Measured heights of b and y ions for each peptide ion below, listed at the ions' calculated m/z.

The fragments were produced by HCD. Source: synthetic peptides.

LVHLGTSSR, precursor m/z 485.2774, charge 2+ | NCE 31
175.1190,5 "y1"
213.1598,2 "b2"
349.1830,2 "y3"
350.2187,37 "b3"
379.2012,100 "y7(2+)"
428.7354,11 "y8(2+)"
450.2307,4 "y4"
463.3027,3 "b4"
507.2521,76 "y5"
620.3362,65 "y6"
757.3951,29 "y7"
856.4636,2 "y8"

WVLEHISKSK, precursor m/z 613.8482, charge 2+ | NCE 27
147.1128,27 "y1"
234.1448,27 "y2"
286.1550,60 "b2"
449.2718,20 "y4"
471.2744,53 "y8(2+)"
520.8086,27 "y9(2+)"
562.3559,13 "y5"
665.3406,7 "b5"
699.4148,27 "y6"
778.4246,13 "b6"
828.4574,33 "y7"
941.5414,100 "y8"
993.5516,7 "b8"

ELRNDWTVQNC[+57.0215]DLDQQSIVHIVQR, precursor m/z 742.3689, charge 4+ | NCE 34
175.1190,28 "y1"
243.1339,3 "b2"
303.1775,26 "y2"
326.6981,7 "y5(2+)"
376.2323,4 "y6(2+)"
399.2350,6 "b3"
402.2459,59 "y3"
407.6957,4 "b6(2+)"
458.2196,7 "b7(2+)"
476.2903,5 "y8(2+)"
513.2780,4 "b4"
515.3300,44 "y4"
540.3196,3 "y9(2+)"
604.3489,14 "y10(2+)"
628.3049,57 "b5"
652.3889,100 "y5"
661.8624,22 "y11(2+)"
718.4044,20 "y12(2+)"
751.4573,61 "y6"
775.9179,13 "y13(2+)"
780.3902,2 "y19(3+)"
814.3842,31 "b6"
855.9332,13 "y14(2+)"
864.5414,23 "y7"
880.3889,4 "b14(2+)"
912.9547,12 "y15(2+)"
915.4319,70 "b7"
931.4522,2 "b23(3+)"
951.5734,50 "y8"
976.9840,7 "y16(2+)"
1014.5003,38 "b8"
1079.6320,26 "y9"
1142.5588,16 "b9"
1207.6906,18 "y10"
1256.6018,4 "b10"
1322.7175,14 "y11"
1435.8016,5 "y12"

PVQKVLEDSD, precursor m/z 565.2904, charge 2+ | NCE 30
134.0448,29 "y1"
197.1284,100 "b2"
221.0768,93 "y2"
325.1870,45 "b3"
336.1038,32 "y3"
397.7422,15 "b7(2+)"
453.2820,28 "b4"
455.2556,40 "b8(2+)"
465.1464,19 "y4"
498.7717,37 "b9(2+)"
552.3504,47 "b5"
578.2304,17 "y5"
665.4344,33 "b6"
677.2988,15 "y6"
794.4771,32 "b7"
805.3938,32 "y7"
909.5040,27 "b8"
933.4524,75 "y8"
1032.5208,41 "y9"

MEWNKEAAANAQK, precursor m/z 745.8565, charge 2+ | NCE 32
147.1128,47 "y1"
261.0904,78 "b2"
275.1714,50 "y2"
346.2085,38 "y3"
447.1697,25 "b3"
460.2514,31 "y4"
465.7538,12 "y9(2+)"
480.7158,4 "b8(2+)"
516.2344,3 "b9(2+)"
522.7753,24 "y10(2+)"
531.2885,41 "y5"
561.2126,18 "b4"
573.2559,10 "b10(2+)"
602.3256,44 "y6"
608.7744,12 "b11(2+)"
615.8149,69 "y11(2+)"
673.3628,73 "y7"
680.3362,18 "y12(2+)"
689.3076,9 "b5"
802.4053,100 "y8"
818.3502,21 "b6"
889.3873,16 "b7"
930.5003,50 "y9"
960.4244,14 "b8"
1031.4615,15 "b9"
1044.5432,44 "y10"
1145.5044,7 "b10"
1216.5415,12 "b11"
1230.6226,22 "y11"
1359.6652,2 "y12"

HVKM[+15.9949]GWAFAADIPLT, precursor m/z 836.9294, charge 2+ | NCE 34
120.0655,5 "y1"
233.1496,23 "y2"
237.1346,27 "b2"
330.2024,100 "y3"
365.2296,4 "b3"
413.7051,6 "b7(2+)"
443.2864,5 "y4"
487.2393,10 "b8(2+)"
512.2650,3 "b4"
522.7578,13 "b9(2+)"
558.2764,4 "b10(2+)"
569.2864,3 "b5"
615.7899,60 "b11(2+)"
672.3319,4 "b12(2+)"
720.8583,4 "b13(2+)"
755.3657,9 "b6"
826.4028,12 "b7"
973.4713,6 "b8"
1044.5084,7 "b9"
1115.5455,4 "b10"
1230.5724,24 "b11"
1343.6565,16 "b12"

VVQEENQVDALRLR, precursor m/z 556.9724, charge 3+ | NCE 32
175.1190,5 "y1"
199.1441,13 "b2"
288.2030,2 "y2"
314.7163,10 "y5(2+)"
327.2027,3 "b3"
372.2298,4 "y6(2+)"
421.7640,6 "y7(2+)"
485.7932,4 "y8(2+)"
542.8147,16 "y9(2+)"
607.3360,22 "y10(2+)"
628.4253,11 "y5"
671.8573,50 "y11(2+)"
735.8866,100 "y12(2+)"
743.4523,2 "y6"
785.4208,18 "y13(2+)"

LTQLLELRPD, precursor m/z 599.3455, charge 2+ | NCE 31
215.1390,21 "b2"
231.0975,28 "y2"
343.1976,38 "b3"
387.1987,20 "y3"
456.2816,15 "b4"
492.2797,2 "y8(2+)"
500.2827,45 "y4"
569.3657,3 "b5"
629.3253,63 "y5"
698.4083,100 "b6"
742.4094,98 "y6"
855.4935,78 "y7"
967.5935,16 "b8"
983.5520,34 "y8"
1084.5997,7 "y9"

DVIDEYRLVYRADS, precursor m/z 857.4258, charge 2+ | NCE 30
215.1026,19 "b2"
221.0768,2 "y2"
443.2137,4 "b4"
448.2150,4 "y4"
571.8013,30 "y9(2+)"
611.2784,9 "y5"
636.3226,60 "y10(2+)"
693.8361,6 "y11(2+)"
710.3468,7 "y6"
711.8724,13 "b11(2+)"
747.3910,11 "b12(2+)"
750.3781,4 "y12(2+)"
799.9123,54 "y13(2+)"
804.9045,100 "b13(2+)"
823.4308,10 "y7"
891.4207,4 "b7"
1004.5048,3 "b8"
1103.5731,6 "b9"
1266.6365,3 "b10"

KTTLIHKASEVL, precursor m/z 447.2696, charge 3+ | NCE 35
132.1019,100 "y1"
230.1499,8 "b2"
231.1703,10 "y2"
331.1976,3 "b3"
347.7159,2 "b6(2+)"
360.2129,1 "y3"
411.7634,4 "b7(2+)"
444.2816,10 "b4"
447.2820,7 "b8(2+)"
490.7980,6 "b9(2+)"
505.3057,1 "y9(2+)"
555.3193,26 "b10(2+)"
555.8295,15 "y10(2+)"
557.3657,9 "b5"
604.8535,7 "b11(2+)"
646.3770,5 "y6"
694.4246,17 "b6"
783.4359,3 "y7"
822.5196,2 "b7"
893.5567,2 "b8"
1109.6313,2 "b10"

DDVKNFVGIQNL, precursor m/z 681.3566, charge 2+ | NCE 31
132.1019,27 "y1"
231.0612,23 "b2"
246.1448,100 "y2"
330.1296,17 "b3"
374.2034,68 "y3"
409.7058,3 "b7(2+)"
438.2165,12 "b8(2+)"
458.2245,11 "b4"
487.2875,3 "y4"
494.7585,7 "b9(2+)"
544.3090,12 "y5"
558.7878,5 "b10(2+)"
572.2675,27 "b5"
615.8093,8 "b11(2+)"
643.3774,12 "y6"
719.3359,43 "b6"
818.4043,61 "b7"
875.4258,91 "b8"
988.5098,57 "b9"
1032.5836,11 "y9"
1116.5684,20 "b10"
1230.6113,4 "b11"

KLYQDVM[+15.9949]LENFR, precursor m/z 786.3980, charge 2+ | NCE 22
175.1190,16 "y1"
242.1863,44 "b2"
322.1874,16 "y2"
405.2496,27 "b3"
436.2303,36 "y3"
533.3082,15 "b4"
565.2729,27 "y4"
648.3351,60 "b5"
665.8085,59 "y10(2+)"
678.3569,24 "y5"
722.3505,52 "y11(2+)"
747.4036,26 "b6"
825.3923,56 "y6"
894.4390,14 "b7"
924.4608,61 "y7"
1007.5230,13 "b8"
1039.4877,59 "y8"
1136.5657,27 "b9"
1167.5463,49 "y9"
1250.6085,9 "b10"
1330.6096,100 "y10"
1397.6770,11 "b11"
1443.6937,48 "y11"